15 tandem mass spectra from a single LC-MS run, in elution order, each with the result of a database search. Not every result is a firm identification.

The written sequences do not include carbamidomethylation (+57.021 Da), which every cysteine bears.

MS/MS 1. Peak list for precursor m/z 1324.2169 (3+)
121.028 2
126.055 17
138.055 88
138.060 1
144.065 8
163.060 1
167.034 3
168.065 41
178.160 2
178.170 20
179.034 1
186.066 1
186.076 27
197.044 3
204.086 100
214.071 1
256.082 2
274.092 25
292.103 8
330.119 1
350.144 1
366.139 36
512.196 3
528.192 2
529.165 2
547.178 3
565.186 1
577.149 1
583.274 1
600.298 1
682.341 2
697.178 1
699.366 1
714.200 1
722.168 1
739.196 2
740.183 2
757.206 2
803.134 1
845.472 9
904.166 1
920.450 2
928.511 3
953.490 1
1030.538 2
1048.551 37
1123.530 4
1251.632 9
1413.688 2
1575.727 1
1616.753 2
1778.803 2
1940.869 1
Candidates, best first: {"ANATIEVK with an N-glycan of about 3123 Da, composition not settled, taking the precursor as the M+2 isotope peak": 0.90}
Observed mass: 3969.629 Da
Marked peaks: 204.086 is HexNAc oxonium; 138.055 is HexNAc fragment oxonium; 168.065 is HexNAc-2H2O oxonium; 1048.551 is Y1; 366.139 is HexHexNAc oxonium; 186.076 is HexNAc-H2O oxonium; 274.092 is NeuAc-H2O oxonium; 1251.632 is Y2; 845.472 is Y0; 292.103 is NeuAc oxonium; 144.065 is HexNAc fragment oxonium; 512.196 is HexHexNAcFuc oxonium; 1413.688 is Y3; 682.341 is b7-NH3; 528.192 is Hex2HexNAc oxonium; 600.298 is b6; 1575.727 is Y4; 583.274 is b6-NH3; 699.366 is b7

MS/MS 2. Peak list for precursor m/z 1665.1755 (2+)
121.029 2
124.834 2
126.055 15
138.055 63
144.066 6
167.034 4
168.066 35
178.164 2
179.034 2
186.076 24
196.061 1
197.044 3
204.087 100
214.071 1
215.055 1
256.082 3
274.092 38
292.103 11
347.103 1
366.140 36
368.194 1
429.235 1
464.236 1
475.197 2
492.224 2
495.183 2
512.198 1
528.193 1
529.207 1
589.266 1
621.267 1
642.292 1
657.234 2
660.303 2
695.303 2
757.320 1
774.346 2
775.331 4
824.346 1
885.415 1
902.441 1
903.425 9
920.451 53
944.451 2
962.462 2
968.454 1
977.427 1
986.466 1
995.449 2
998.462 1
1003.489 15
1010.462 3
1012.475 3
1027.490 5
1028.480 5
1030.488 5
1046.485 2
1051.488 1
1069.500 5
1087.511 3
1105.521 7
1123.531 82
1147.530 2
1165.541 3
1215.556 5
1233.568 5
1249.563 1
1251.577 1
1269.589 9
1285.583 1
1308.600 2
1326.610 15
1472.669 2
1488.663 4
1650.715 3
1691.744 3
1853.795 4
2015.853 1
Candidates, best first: {"LSVECANK carrying about 2409 Da of N-glycan of unsettled composition": 0.90}
Observed mass: 3328.336 Da
Marked peaks: 204.087 is HexNAc oxonium; 1123.531 is Y1; 138.055 is HexNAc fragment oxonium; 920.451 is Y0; 274.092 is NeuAc-H2O oxonium; 366.140 is HexHexNAc oxonium; 168.066 is HexNAc-2H2O oxonium; 186.076 is HexNAc-H2O oxonium; 1326.610 is Y2; 292.103 is NeuAc oxonium; 1269.589 is Y1+Fuc; 144.066 is HexNAc fragment oxonium; 1488.663 is Y3; 1650.715 is Y4; 774.346 is b7; 1472.669 is Y2+Fuc; 660.303 is b6; 475.197 is y4-NH3; 492.224 is y4; 657.234 is HexHexNAcNeuAc oxonium; 512.198 is HexHexNAcFuc oxonium; 589.266 is b5; 642.292 is b6-H2O; 757.320 is b7-NH3; 528.193 is Hex2HexNAc oxonium; 621.267 is y5; 429.235 is b4

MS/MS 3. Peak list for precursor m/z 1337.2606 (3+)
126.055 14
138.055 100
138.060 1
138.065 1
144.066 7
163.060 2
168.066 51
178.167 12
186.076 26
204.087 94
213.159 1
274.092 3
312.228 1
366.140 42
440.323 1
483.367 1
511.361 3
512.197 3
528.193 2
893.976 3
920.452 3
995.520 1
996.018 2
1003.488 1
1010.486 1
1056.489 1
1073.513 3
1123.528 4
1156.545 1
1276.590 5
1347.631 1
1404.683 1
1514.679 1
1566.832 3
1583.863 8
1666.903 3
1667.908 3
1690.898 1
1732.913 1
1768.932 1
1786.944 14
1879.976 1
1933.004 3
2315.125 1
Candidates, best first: no peptide assigned
Observed mass: 4008.760 Da

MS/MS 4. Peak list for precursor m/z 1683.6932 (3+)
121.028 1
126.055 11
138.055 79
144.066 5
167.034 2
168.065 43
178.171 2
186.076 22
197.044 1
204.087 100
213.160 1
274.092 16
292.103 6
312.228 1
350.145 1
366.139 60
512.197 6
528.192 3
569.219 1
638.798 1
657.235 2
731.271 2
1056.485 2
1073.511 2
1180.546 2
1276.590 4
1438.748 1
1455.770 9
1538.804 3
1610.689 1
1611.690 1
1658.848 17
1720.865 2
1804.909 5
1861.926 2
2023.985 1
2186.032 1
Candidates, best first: {"VLVAPPSEEANTTK, glycosylated (about 3592 Da of glycan, composition uncertain), taking the precursor as the M+1 isotope peak": 0.90}
Observed mass: 5048.058 Da
Marked peaks: 204.087 is HexNAc oxonium; 138.055 is HexNAc fragment oxonium; 366.139 is HexHexNAc oxonium; 168.065 is HexNAc-2H2O oxonium; 186.076 is HexNAc-H2O oxonium; 1658.848 is Y1; 274.092 is NeuAc-H2O oxonium; 1455.770 is Y0; 512.197 is HexHexNAcFuc oxonium; 292.103 is NeuAc oxonium; 144.066 is HexNAc fragment oxonium; 1804.909 is Y1+Fuc; 528.192 is Hex2HexNAc oxonium; 1056.485 is y10-NH3; 1861.926 is Y2; 1073.511 is y10; 657.235 is HexHexNAcNeuAc oxonium; 2023.985 is Y3; 2186.032 is Y4; 213.160 is b2; 312.228 is b3

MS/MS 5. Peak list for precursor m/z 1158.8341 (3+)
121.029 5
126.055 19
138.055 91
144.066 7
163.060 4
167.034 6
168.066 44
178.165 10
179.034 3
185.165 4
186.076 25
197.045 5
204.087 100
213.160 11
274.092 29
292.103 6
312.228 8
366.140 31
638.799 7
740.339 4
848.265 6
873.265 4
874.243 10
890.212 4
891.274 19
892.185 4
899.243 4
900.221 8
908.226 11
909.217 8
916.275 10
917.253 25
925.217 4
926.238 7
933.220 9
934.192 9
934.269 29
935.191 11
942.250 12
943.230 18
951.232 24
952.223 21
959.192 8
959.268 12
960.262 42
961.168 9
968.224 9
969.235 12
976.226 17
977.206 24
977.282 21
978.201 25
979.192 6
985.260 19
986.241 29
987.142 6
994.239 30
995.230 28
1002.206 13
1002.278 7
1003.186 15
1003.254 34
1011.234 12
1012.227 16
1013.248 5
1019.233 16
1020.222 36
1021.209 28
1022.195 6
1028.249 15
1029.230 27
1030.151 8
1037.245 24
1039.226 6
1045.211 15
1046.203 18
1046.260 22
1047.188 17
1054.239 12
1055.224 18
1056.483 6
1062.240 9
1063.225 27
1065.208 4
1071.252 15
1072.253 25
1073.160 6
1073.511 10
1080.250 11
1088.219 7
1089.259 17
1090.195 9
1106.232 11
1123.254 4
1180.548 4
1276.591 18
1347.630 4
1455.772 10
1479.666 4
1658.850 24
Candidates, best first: {"VLVAPPSEEAN[Glycan:HexNAc3Hex6Fuc1NeuAc1]TTK": 0.90}
Calculated mass: 3473.4701 Da | Matched intensity: 26% | Observed mass: 3473.480 Da
Marked peaks: 204.087 is HexNAc oxonium; 138.055 is HexNAc fragment oxonium; 168.066 is HexNAc-2H2O oxonium; 366.140 is HexHexNAc oxonium; 274.092 is NeuAc-H2O oxonium; 186.076 is HexNAc-H2O oxonium; 1658.850 is Y1; 213.160 is b2; 1455.772 is Y0; 1073.511 is y10; 312.228 is b3; 144.066 is HexNAc fragment oxonium; 292.103 is NeuAc oxonium; 1056.483 is y10-NH3; 185.165 is a2

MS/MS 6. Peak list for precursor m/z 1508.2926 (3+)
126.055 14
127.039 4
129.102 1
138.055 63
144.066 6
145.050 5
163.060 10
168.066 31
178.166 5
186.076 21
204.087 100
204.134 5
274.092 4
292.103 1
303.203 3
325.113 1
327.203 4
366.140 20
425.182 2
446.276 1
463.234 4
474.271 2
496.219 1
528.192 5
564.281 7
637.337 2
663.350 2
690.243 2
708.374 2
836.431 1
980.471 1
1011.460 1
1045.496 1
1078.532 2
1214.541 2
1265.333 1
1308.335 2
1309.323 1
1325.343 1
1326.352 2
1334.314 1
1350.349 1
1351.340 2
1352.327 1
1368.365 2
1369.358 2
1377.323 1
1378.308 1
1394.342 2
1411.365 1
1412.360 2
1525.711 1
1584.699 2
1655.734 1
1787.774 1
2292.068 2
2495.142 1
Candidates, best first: {"VINFYAGANQSM[Oxidation]NVTCVGK, glycosylated (about 2434 Da of glycan, composition uncertain)": 0.90}
Observed mass: 4521.856 Da
Marked peaks: 204.087 is HexNAc oxonium; 138.055 is HexNAc fragment oxonium; 168.066 is HexNAc-2H2O oxonium; 186.076 is HexNAc-H2O oxonium; 366.140 is HexHexNAc oxonium; 564.281 is y5; 144.066 is HexNAc fragment oxonium; 528.192 is Hex2HexNAc oxonium; 204.134 is y2; 274.092 is NeuAc-H2O oxonium; 463.234 is y4; 327.203 is b3; 303.203 is y3; 474.271 is b4; 2292.068 is Y1; 663.350 is y6; 637.337 is b5; 708.374 is b6; 425.182 is int. NFY; 1078.532 is b10; 836.431 is b8; 2495.142 is Y2; 446.276 is a4; 292.103 is NeuAc oxonium; 1011.460 is y9; 1525.711 is b14; 496.219 is int. NFYA; 129.102 is y1-H2O

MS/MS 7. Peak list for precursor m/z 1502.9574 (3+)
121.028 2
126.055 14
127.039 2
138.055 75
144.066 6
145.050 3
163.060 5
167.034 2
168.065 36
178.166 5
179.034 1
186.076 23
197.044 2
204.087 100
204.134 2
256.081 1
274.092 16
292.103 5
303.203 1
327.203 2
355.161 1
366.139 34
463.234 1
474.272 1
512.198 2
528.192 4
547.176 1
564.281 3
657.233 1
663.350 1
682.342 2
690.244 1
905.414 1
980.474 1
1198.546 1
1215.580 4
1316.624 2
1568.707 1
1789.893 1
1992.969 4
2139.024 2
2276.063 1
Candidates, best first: not identified
Observed mass: 4505.850 Da

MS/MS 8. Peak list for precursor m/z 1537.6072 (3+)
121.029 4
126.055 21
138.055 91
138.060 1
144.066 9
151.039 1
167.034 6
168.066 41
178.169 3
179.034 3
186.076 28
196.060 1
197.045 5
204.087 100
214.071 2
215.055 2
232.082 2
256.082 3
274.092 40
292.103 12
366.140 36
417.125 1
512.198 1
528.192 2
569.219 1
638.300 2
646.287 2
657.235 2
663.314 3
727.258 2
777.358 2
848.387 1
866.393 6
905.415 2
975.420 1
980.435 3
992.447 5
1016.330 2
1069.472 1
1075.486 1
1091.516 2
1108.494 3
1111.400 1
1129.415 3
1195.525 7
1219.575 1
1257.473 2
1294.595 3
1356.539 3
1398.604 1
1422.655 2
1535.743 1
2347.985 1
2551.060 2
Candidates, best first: {"DEGDYFCELQVSGANPMSSN[Glycan:HexNAc5Hex5Fuc1NeuAc1]K": 0.90}
Calculated mass: 4609.7876 Da | Matched intensity: 82% | Observed mass: 4609.800 Da
Marked peaks: 204.087 is HexNAc oxonium; 138.055 is HexNAc fragment oxonium; 168.066 is HexNAc-2H2O oxonium; 274.092 is NeuAc-H2O oxonium; 366.140 is HexHexNAc oxonium; 186.076 is HexNAc-H2O oxonium; 292.103 is NeuAc oxonium; 144.066 is HexNAc fragment oxonium; 992.447 is y10; 663.314 is y6; 1356.539 is b11; 1129.415 is b9; 1091.516 is y11; 646.287 is y6-NH3; 1257.473 is b10; 777.358 is y7; 1016.330 is b8; 528.192 is Hex2HexNAc oxonium; 2551.060 is Y1; 905.415 is y9; 727.258 is b6; 657.235 is HexHexNAcNeuAc oxonium; 1219.575 is y12; 975.420 is y10-NH3; 512.198 is HexHexNAcFuc oxonium; 2347.985 is Y0; 848.387 is y8; 1111.400 is b9-H2O; 417.125 is b4

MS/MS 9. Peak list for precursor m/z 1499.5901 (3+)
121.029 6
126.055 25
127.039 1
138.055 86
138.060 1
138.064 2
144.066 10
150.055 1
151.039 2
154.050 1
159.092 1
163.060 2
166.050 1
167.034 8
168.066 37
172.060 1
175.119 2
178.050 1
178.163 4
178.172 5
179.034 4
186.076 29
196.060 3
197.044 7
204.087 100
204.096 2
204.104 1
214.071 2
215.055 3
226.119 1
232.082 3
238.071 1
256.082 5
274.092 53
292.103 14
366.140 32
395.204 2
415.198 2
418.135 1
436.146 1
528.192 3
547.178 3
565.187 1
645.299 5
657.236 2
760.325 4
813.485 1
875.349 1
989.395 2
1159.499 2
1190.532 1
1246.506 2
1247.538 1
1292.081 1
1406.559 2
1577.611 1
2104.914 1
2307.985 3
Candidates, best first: {"LDWLGNCSGLNDDSYGYR plus an N-glycan near 2392 Da; its composition is open": 0.90}
Observed mass: 4495.748 Da
Marked peaks: 204.087 is HexNAc oxonium; 138.055 is HexNAc fragment oxonium; 274.092 is NeuAc-H2O oxonium; 168.066 is HexNAc-2H2O oxonium; 366.140 is HexHexNAc oxonium; 186.076 is HexNAc-H2O oxonium; 292.103 is NeuAc oxonium; 144.066 is HexNAc fragment oxonium; 645.299 is y5; 760.325 is y6; 2307.985 is Y1; 528.192 is Hex2HexNAc oxonium; 1159.499 is y10; 989.395 is y8; 1406.559 is y12; 395.204 is y3; 657.236 is HexHexNAcNeuAc oxonium; 175.119 is y1; 415.198 is b3; 159.092 is imm(W); 2104.914 is Y0; 875.349 is y7

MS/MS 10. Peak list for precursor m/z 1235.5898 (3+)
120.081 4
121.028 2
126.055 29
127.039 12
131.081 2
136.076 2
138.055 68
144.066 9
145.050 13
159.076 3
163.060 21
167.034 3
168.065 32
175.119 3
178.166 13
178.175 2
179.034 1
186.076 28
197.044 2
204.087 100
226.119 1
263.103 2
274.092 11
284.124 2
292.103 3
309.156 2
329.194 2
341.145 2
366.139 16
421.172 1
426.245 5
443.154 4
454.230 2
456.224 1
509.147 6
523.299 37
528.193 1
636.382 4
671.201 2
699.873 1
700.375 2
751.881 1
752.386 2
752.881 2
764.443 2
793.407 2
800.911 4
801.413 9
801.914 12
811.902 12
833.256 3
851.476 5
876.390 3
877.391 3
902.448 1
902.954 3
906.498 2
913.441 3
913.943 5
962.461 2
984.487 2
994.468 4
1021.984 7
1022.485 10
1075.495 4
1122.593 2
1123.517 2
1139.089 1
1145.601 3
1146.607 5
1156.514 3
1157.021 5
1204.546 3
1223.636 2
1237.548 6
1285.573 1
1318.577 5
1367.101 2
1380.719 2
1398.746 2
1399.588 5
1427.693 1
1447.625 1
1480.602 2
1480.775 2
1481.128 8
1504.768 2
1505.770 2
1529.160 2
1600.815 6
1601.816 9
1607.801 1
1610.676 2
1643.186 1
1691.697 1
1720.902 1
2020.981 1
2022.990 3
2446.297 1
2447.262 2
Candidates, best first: unknown
Observed mass: 3703.748 Da

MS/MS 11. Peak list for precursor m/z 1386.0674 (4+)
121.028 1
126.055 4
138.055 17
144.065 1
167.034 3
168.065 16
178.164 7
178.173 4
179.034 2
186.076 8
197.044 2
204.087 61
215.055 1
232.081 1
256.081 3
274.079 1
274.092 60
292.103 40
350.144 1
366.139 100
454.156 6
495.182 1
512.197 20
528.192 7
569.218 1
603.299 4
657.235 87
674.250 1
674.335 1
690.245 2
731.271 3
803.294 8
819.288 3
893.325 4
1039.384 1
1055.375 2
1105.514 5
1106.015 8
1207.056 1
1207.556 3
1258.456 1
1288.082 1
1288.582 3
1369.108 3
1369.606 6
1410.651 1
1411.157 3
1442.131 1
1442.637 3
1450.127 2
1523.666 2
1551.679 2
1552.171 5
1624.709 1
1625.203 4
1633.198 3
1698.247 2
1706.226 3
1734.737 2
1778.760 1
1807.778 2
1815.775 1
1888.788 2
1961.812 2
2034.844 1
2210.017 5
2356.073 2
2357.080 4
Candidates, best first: no reliable match
Observed mass: 5540.240 Da

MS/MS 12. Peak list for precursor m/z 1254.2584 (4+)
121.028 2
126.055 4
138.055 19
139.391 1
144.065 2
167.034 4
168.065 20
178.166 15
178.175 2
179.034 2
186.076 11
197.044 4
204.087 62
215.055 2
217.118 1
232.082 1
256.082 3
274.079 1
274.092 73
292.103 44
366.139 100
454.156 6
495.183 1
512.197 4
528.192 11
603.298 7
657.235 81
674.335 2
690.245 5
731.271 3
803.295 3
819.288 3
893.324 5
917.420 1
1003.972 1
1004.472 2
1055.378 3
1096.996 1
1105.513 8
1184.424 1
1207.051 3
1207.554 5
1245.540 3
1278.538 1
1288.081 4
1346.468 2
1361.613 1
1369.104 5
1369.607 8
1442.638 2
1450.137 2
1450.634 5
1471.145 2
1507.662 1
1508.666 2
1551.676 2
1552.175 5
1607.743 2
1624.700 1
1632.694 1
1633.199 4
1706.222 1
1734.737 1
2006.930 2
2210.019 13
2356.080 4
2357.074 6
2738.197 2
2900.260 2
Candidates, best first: {"AVISMLN[Glycan:HexNAc5Hex6Fuc1NeuAc3]ETMNEAPEETK": 0.90}
Calculated mass: 5012.9916 Da | Matched intensity: 82% | Observed mass: 5013.004 Da
Marked peaks: 366.139 is HexHexNAc oxonium; 657.235 is HexHexNAcNeuAc oxonium; 274.092 is NeuAc-H2O oxonium; 204.087 is HexNAc oxonium; 292.103 is NeuAc oxonium; 168.065 is HexNAc-2H2O oxonium; 138.055 is HexNAc fragment oxonium; 2210.019 is Y1; 186.076 is HexNAc-H2O oxonium; 528.192 is Hex2HexNAc oxonium; 1369.607 is Y4++ 13C; 1105.513 is Y1++; 603.298 is y5; 2357.074 is Y1+Fuc 13C; 1450.634 is Y5++ 13C; 1207.554 is Y2++ 13C; 1369.104 is Y4++; 2356.080 is Y1+Fuc; 512.197 is HexHexNAcFuc oxonium; 1288.081 is Y3++; 1207.051 is Y2++; 674.335 is y6; 2006.930 is Y0; 1450.137 is Y5++; 1004.472 is Y0++ 13C; 144.065 is HexNAc fragment oxonium; 1003.972 is Y0++; 917.420 is y8; 1278.538 is y11

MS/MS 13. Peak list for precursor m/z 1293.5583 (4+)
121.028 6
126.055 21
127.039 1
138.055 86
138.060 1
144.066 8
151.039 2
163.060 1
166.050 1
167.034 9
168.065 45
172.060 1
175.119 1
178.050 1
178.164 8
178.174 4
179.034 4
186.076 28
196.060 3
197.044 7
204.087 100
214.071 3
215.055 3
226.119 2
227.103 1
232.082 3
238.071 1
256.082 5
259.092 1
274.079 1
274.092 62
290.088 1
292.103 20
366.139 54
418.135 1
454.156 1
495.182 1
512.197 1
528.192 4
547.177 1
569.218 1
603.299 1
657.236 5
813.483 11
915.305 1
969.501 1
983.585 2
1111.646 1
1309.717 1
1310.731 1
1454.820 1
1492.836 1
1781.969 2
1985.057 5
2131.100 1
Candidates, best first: {"NNVTEIQGIPGAASGLIK plus an N-glycan near 3389 Da; its composition is open": 0.90}
Observed mass: 5170.204 Da
Marked peaks: 204.087 is HexNAc oxonium; 138.055 is HexNAc fragment oxonium; 274.092 is NeuAc-H2O oxonium; 366.139 is HexHexNAc oxonium; 168.065 is HexNAc-2H2O oxonium; 186.076 is HexNAc-H2O oxonium; 292.103 is NeuAc oxonium; 813.483 is y9; 144.066 is HexNAc fragment oxonium; 1985.057 is Y1; 657.236 is HexHexNAcNeuAc oxonium; 528.192 is Hex2HexNAc oxonium; 983.585 is y11; 226.119 is int. PGA; 1781.969 is Y0; 969.501 is b9; 1111.646 is y12; 512.197 is HexHexNAcFuc oxonium; 2131.100 is Y1+Fuc; 1454.820 is y15

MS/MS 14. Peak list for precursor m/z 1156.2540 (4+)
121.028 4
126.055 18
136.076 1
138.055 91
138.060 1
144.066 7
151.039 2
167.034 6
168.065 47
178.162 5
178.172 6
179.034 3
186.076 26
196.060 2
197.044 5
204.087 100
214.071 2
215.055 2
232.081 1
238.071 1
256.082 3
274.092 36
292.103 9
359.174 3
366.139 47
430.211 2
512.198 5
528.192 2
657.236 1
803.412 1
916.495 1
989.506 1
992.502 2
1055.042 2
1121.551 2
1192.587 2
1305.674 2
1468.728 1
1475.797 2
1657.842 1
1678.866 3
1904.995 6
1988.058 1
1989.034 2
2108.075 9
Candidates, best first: {"LMNAPLYLAEWQNITK, glycosylated (about 2717 Da of glycan, composition uncertain)": 0.90}
Observed mass: 4620.987 Da
Marked peaks: 204.087 is HexNAc oxonium; 138.055 is HexNAc fragment oxonium; 168.065 is HexNAc-2H2O oxonium; 366.139 is HexHexNAc oxonium; 274.092 is NeuAc-H2O oxonium; 186.076 is HexNAc-H2O oxonium; 292.103 is NeuAc oxonium; 2108.075 is Y1; 144.066 is HexNAc fragment oxonium; 1904.995 is Y0; 512.198 is HexHexNAcFuc oxonium; 359.174 is b3; 528.192 is Hex2HexNAc oxonium; 430.211 is b4; 1475.797 is y12; 1657.842 is b14; 657.236 is HexHexNAcNeuAc oxonium; 136.076 is imm(Y); 916.495 is b8; 803.412 is b7; 989.506 is y8

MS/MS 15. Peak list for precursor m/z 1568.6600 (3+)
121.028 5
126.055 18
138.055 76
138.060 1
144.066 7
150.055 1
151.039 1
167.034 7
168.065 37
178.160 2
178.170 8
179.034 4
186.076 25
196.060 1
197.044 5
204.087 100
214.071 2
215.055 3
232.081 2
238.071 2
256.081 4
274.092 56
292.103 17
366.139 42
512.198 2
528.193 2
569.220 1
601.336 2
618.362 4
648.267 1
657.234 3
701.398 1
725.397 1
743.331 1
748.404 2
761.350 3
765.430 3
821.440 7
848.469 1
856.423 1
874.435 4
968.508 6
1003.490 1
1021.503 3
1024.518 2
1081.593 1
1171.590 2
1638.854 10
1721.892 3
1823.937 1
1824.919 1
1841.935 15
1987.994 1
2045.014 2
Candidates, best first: {"MTQESALIFPFLNK plus an N-glycan near 3065 Da; its composition is open": 0.90}
Observed mass: 4702.958 Da
Marked peaks: 204.087 is HexNAc oxonium; 138.055 is HexNAc fragment oxonium; 274.092 is NeuAc-H2O oxonium; 366.139 is HexHexNAc oxonium; 168.065 is HexNAc-2H2O oxonium; 186.076 is HexNAc-H2O oxonium; 292.103 is NeuAc oxonium; 1841.935 is Y1; 1638.854 is Y0; 144.066 is HexNAc fragment oxonium; 618.362 is y5; 874.435 is b8; 765.430 is y6; 761.350 is b7; 1021.503 is b9; 657.234 is HexHexNAcNeuAc oxonium; 748.404 is y6-NH3; 2045.014 is Y2; 601.336 is y5-NH3; 528.193 is Hex2HexNAc oxonium; 512.198 is HexHexNAcFuc oxonium; 1987.994 is Y1+Fuc; 856.423 is b8-H2O; 648.267 is b6; 1003.490 is b9-H2O

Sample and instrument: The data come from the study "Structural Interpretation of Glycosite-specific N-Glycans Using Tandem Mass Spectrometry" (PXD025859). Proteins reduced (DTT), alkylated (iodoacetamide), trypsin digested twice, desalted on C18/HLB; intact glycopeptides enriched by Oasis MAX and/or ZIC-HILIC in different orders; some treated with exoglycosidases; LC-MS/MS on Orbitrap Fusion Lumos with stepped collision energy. Sample details: organism: Mus musculus; material: brain; treatment: untreated; extract: C18 desalting, MAX then HILIC glycopeptide enrichment. The proteins had been digested by trypsin. Spectra were acquired by HCD fragmentation; the instrument was Orbitrap Fusion Lumos.